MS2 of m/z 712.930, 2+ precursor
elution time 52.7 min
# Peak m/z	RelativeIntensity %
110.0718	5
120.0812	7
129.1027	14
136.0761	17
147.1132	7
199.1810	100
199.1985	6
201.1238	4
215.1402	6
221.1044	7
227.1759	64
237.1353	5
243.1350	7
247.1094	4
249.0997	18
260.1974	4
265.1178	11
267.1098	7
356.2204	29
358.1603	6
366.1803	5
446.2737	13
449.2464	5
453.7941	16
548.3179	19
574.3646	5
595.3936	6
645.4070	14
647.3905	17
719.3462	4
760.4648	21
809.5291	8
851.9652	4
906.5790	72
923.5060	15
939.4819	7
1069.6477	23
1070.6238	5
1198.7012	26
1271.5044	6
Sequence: IIEYPTLHVVLK
Posterior probability: 99%
Next best: n/a
Mods: none | Chemical formula: C69H113N15O17 | Explained intensity: 68% | From protein: Box C/D snoRNA protein 1 (ZNHIT6, Q9NWK9) | Position in protein: 435-446 | Taxon: Homo sapiens | Measured neutral mass: 1423.845 Da | Residues whose order the peaks leave open: T6-L7, H8-V10
Fragment annotation:
| m/z | ion |
|---|---|
| 147.1132 | y1 |
| 260.1974 | y2 |
| 595.3936 | y5 |
| 809.5291 | y7 |
| 906.5790 | y8 |
| 453.7941 | y8^2+ |
| 1069.6477 | y9 |
| 227.1759 | b2 |
| 356.2204 | b3 |
| 129.1027 | y1-H2O |
| 647.3905 | y11-H2O^2+ |
| 199.1810 | a2 |
| 215.1402 | int(TL) |
| 237.1353 | int(HV) |
| 243.1350 | int(IE) |
| 548.3179 | int(PTLHV) |
| 110.0718 | Imm-H |
| 136.0761 | Imm-Y |

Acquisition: Sampled organism(s): Homo sapiens. The technique used to fragment the peptides was HCD.